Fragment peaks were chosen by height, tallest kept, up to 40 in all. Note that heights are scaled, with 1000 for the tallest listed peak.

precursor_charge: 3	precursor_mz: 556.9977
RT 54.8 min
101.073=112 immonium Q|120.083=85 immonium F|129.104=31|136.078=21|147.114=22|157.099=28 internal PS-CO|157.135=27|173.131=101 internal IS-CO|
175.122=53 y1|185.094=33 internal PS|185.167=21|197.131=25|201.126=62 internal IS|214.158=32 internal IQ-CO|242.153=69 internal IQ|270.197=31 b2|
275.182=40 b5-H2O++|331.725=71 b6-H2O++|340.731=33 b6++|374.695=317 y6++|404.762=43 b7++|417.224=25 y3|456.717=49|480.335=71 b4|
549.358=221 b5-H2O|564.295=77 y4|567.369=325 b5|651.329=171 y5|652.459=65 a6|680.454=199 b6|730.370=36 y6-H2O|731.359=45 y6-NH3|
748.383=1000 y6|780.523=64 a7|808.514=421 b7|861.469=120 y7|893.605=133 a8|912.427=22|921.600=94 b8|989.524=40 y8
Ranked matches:
  RIPISIQLPSFNQR (very strong)
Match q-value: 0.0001 | Protein: DNA translocase FtsK (RAK27_14605, A0AAW9JSU8) | Organism: Carnobacterium maltaromaticum | Order taken from the database: R1-I2, P3-I4, N12-Q13

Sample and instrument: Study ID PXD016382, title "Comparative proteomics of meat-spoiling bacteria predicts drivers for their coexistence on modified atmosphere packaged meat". Proteolysis: trypsin. Instrument: Q Exactive HF-X (fragmentation by HCD).